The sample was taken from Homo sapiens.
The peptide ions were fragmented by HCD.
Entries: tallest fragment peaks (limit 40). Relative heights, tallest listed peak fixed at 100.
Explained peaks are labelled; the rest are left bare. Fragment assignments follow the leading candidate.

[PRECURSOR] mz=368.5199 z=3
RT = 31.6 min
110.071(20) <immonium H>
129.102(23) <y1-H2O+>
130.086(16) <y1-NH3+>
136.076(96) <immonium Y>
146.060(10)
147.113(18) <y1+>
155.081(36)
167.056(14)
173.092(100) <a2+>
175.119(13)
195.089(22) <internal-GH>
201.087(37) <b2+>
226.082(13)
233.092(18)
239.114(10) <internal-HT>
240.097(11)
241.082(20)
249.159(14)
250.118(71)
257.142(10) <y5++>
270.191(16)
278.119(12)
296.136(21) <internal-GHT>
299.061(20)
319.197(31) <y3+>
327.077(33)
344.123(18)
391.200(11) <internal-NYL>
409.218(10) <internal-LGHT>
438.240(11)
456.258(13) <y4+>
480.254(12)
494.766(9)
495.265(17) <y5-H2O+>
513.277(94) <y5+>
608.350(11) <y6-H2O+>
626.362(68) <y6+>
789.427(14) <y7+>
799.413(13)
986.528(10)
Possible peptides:
- AENYLGHTAK	99%
Mods: none
Molecular formula: C48H74N14O16
Monoisotopic mass: 1102.5407 Da
Precursor error: -2.6 ppm
Bond coverage: 7 of 9
Protein's organism: Homo sapiens
Precursor neutral mass: 1102.538 Da
Residues whose order the peaks leave open: A1-E2, T8-A9